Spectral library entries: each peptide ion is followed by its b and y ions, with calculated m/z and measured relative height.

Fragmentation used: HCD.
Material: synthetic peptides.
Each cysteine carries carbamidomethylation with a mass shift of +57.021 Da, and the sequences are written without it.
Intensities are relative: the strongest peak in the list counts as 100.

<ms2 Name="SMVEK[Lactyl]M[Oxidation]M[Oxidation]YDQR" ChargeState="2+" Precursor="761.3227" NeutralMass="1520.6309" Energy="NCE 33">
<x>175.119 219.080 303.178 318.148 418.204 438.173 447.191 538.231 581.268 652.286 728.303 875.339 1075.455 1204.497 1303.566</x>
<rel_int>35 98 100 16 21 2 8 17 21 4 23 35 22 26 10</rel_int>
<assignment>"y1" "b2" "y2" "b3" "y3" "y6^2" "b4" "y7^2" "y4" "y9^2" "y5" "y6" "y7" "y8" "y9"</assignment>
</ms2>

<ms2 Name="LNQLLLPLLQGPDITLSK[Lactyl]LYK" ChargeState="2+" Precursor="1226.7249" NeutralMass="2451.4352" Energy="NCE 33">
<x>147.113 228.134 356.193 469.277 582.361 623.376 710.408 823.492 1037.624 1249.704 1306.725 1547.868 1758.005</x>
<rel_int>29 31 100 66 38 12 23 18 12 18 29 17 39</rel_int>
<assignment>"y1" "b2" "b3" "b4" "b5" "y4" "y5" "y6" "y8" "y10" "y11" "y13" "y15"</assignment>
</ms2>

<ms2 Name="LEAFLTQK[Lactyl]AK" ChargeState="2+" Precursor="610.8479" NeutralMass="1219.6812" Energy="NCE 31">
<x>147.113 218.150 243.134 314.171 380.732 418.266 454.266 461.239 546.325 647.372 675.371 760.456 907.525 978.562 1107.604</x>
<rel_int>42 12 100 39 5 21 2 9 18 78 1 43 31 51 8</rel_int>
<assignment>"y1" "y2" "b2" "b3" "y6^2" "y3" "y7^2" "b4" "y4" "y5" "b6" "y6" "y7" "y8" "y9"</assignment>
</ms2>

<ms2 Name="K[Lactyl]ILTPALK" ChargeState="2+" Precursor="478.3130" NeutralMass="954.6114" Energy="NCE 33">
<x>147.113 260.197 314.207 331.234 427.292 428.287 528.339 529.334 642.419 696.429 755.503</x>
<rel_int>38 20 23 7 10 100 7 26 74 4 26</rel_int>
<assignment>"y1" "y2" "b2" "y3" "b3" "y4" "b4" "y5" "y6" "b6" "y7"</assignment>
</ms2>

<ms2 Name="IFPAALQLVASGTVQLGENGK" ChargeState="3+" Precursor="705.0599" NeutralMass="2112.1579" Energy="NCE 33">
<x>147.113 204.134 261.160 318.177 422.730 447.220 500.287 504.241 617.325 741.429 745.384 807.446 844.452 854.513 1002.521 1089.553 1160.591</x>
<rel_int>20 21 57 33 11 16 21 100 63 39 53 11 39 19 33 37 78</rel_int>
<assignment>"y1" "y2" "b2" "y3" "y8^2" "y4" "b5" "y5" "y6" "b7" "y7" "y16^2" "y8" "b8" "y10" "y11" "y12"</assignment>
</ms2>

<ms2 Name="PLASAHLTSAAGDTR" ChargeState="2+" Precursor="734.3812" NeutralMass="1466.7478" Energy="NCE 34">
<x>175.119 211.144 276.167 282.181 369.213 440.250 448.215 514.760 519.252 550.278 577.309 590.289 593.794 629.313 677.321 685.855 690.393 778.369 791.441 891.453 949.510 1020.547 1028.512 1099.549 1186.581 1192.596 1257.618 1370.702</x>
<rel_int>10 22 100 15 9 8 2 9 5 3 23 6 4 13 17 5 9 54 4 40 3 2 41 14 13 14 11 2</rel_int>
<assignment>"y1" "b2" "y2" "b3" "b4" "b5" "y4" "y10^2" "y5" "y11^2" "b6" "y6" "y12^2" "y13^2" "y7" "y14^2" "b7" "y8" "b8" "y9" "b10" "b11" "y10" "y11" "y12" "b13" "y13" "y14"</assignment>
</ms2>

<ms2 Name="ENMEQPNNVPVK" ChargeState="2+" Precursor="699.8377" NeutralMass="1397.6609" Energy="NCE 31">
<x>147.113 244.093 246.181 343.234 375.133 384.224 442.302 504.176 556.345 578.295 632.234 767.441 895.500 1024.542 1056.442 1155.583</x>
<rel_int>35 49 5 60 23 8 6 10 3 2 2 100 13 13 1 4</rel_int>
<assignment>"y1" "b2" "y2" "y3" "b3" "y7^2" "y4" "b4" "y5" "y10^2" "b5" "y7" "y8" "y9" "b9" "y10"</assignment>
</ms2>